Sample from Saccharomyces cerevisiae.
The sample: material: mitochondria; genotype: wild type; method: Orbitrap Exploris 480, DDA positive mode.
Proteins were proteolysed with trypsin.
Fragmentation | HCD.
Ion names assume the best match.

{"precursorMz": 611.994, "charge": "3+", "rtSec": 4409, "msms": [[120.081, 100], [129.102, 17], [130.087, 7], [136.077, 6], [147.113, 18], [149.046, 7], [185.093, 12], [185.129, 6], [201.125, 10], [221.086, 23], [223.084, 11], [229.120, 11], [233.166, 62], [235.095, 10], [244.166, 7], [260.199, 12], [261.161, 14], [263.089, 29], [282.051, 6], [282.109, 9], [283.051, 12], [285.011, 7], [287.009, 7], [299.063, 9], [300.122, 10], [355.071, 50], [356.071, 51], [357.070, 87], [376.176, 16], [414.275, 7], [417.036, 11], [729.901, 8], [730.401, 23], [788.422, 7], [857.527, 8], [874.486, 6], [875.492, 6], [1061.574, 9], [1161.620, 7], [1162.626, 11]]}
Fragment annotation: imm. F 120.081; a2 233.166; y1 147.113; y1-H2O 129.102; b2 261.161; y2 260.199; int. DPS 300.122; int. DPS-H2O 282.109; y12++ 729.901; y9 1161.620; y1-NH3 130.087; y7 874.486
Peptide call: FIDPSLTWKDIEELK [0.90]
Modified residues: none
Explained intensity: 37%
Protein match: L-lactate dehydrogenase (cytochrome) (CYB2, P00175)
Protein positions: 405-419
Organism: Saccharomyces cerevisiae
Neutral mass: 1832.960 Da
Order taken from the database: F1-I2, P4-L6, T7-W8, K9-E13